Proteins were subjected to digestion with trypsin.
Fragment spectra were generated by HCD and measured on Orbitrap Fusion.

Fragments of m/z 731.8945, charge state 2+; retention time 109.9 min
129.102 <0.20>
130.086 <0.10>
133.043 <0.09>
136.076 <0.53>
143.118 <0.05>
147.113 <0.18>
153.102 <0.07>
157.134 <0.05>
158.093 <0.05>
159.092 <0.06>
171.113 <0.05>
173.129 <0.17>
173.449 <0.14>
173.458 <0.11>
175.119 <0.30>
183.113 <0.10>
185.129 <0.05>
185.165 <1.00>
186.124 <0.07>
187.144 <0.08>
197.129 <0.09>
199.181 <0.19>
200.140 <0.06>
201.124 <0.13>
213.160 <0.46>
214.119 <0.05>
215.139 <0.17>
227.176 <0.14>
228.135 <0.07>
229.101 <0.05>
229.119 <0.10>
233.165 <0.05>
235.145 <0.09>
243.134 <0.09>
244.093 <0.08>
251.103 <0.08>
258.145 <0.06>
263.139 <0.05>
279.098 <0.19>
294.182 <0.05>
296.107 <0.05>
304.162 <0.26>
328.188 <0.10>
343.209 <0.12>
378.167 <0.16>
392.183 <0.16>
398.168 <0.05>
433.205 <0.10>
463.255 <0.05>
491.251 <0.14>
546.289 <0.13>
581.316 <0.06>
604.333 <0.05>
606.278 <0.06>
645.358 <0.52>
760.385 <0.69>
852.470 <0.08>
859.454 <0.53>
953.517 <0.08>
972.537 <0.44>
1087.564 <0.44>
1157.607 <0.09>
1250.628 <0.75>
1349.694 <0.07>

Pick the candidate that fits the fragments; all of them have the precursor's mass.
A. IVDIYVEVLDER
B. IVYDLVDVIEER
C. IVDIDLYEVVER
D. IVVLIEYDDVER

B, peptide IVYDLVDVIEER. Totals of matched b and y ions: 9 for A, 14 for B, 6 for C and 5 for D.

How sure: high
Annotated peaks:
y1	175.119
y2	304.162
y3	433.205
y4	546.289
y5	645.358
y6	760.385
y7	859.454
y8	972.537
y9	1087.564
y10	1250.628
y11	1349.694
b2	213.160
b4	491.251
b5	604.333
y1-NH3	158.093
a2	185.165
a4	463.255
int DL-CO	201.124
int IE-CO	215.139
int DL	229.119
int VY-CO	235.145
int IE	243.134
int YD-CO	251.103
int VY	263.139
int YD	279.098
int DLV	328.188
int VYD	378.167
int YDL	392.183
Imm-Y	136.076